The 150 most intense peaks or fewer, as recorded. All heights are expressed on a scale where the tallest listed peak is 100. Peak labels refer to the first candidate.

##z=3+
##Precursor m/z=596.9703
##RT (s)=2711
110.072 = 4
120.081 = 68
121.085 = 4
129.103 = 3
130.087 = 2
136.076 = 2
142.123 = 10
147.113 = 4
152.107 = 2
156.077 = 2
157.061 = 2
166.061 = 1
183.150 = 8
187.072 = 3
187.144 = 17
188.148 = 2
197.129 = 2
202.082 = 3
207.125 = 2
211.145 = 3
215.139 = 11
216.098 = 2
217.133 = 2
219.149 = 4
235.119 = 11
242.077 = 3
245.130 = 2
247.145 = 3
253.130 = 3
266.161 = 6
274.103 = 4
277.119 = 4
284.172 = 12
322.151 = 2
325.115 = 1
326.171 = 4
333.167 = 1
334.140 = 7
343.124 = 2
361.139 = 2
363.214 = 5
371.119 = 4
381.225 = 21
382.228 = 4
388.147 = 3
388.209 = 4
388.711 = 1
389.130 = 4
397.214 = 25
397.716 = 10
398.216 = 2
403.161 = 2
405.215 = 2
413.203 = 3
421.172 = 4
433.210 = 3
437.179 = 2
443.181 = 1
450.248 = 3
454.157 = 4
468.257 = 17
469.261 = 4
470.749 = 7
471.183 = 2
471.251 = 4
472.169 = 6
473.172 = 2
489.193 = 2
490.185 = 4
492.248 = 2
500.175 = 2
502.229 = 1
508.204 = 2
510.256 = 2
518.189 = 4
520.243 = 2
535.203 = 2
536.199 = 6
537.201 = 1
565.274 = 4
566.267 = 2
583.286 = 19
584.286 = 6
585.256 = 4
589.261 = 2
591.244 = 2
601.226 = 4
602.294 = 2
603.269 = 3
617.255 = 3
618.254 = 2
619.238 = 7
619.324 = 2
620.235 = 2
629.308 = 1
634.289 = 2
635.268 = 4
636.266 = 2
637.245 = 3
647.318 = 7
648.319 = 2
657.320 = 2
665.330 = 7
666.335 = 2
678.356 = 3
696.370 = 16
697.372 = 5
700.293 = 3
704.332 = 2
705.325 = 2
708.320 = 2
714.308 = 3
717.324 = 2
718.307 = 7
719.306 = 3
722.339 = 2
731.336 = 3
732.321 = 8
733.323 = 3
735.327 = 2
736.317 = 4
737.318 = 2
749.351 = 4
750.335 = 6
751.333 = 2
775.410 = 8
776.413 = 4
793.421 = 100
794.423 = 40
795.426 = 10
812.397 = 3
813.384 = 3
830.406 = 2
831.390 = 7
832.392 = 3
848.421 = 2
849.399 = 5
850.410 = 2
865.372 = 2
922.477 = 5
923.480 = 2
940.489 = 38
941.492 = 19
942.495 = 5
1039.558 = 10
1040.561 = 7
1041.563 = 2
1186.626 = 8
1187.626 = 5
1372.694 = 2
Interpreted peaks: 147.113 y1, 284.172 y2, 381.225 y3, 468.257 y4, 583.286 y5, 696.370 y6, 793.421 y7, 397.214 y7²⁺, 940.489 y8, 470.749 y8²⁺, 1039.558 y9, 1186.626 y10, 1372.694 y12, 215.139 b2, 749.351 b7, 848.421 b8, 129.103 y1-H2O, 130.087 y1-NH3, 266.161 y2-H2O, 363.214 y3-H2O, 450.248 y4-H2O, 565.274 y5-H2O, 678.356 y6-H2O, 775.410 y7-H2O, 388.209 y7-H2O²⁺, 922.477 y8-H2O, 197.129 b2-H2O, 585.256 b6-NH3, 731.336 b7-H2O, 732.321 b7-NH3, 830.406 b8-H2O, 831.390 b8-NH3, 812.397 b15-H2O²⁺, 187.144 a2, 183.150 int PL-CO, 187.072 int GE, 202.082 int NS, 207.125 int PH-CO, 211.145 int PL, 216.098 int TN, 217.133 int FP-CO, 219.149 int FV-CO, 235.119 int PH, 245.130 int FP, 247.145 int FV, 274.103 int SGE, 277.119 int EF, 322.151 int SPH, 326.171 int PLD, 334.140 int GEF, 388.147 int NSGE, 413.203 int PLDS, 421.172 int SGEF, 433.210 int GEFV, 437.179 int DSPH, 510.256 int PLDSP, 647.318 int PLDSPH, 110.072 imm. H, 120.081 imm. F, 121.085 imm. F iso1, 188.148 a2 iso1, 382.228 y3 iso1, 388.711 y7-H2O²⁺ iso1, 397.716 y7²⁺ iso1, 398.216 y7²⁺ iso2, 469.261 y4 iso1, 471.251 y8²⁺ iso1, 584.286 y5 iso1, 648.319 int PLDSPH iso1, 697.372 y6 iso1, 733.323 b7-NH3 iso1, 776.413 y7-H2O iso1, 794.423 y7 iso1, 795.426 y7 iso2, 832.392 b8-NH3 iso1, 923.480 y8-H2O iso1, 941.492 y8 iso1, 942.495 y8 iso2, 1040.561 y9 iso1, 1041.563 y9 iso2, 1187.626 y10 iso1
Candidates:
- ITNSGEFVFPLDSPHK at M+1 (85%)
Calculated monoisotopic mass: 1786.8890 Da
Intensity explained: 78%
Bonds covered: 12 of 15
Protein: N(6)-adenine-specific methyltransferase METTL4 (METTL4, Q8N3J2)
Species: Homo sapiens
Observed mass: 1787.889 Da (M+1 peak)
Stretches of unproven order: I1-T2, N3-S4, G5-E6

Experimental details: Organism(s): Homo sapiens. Proteins were digested with trypsin. The experiment used HCD for fragmentation.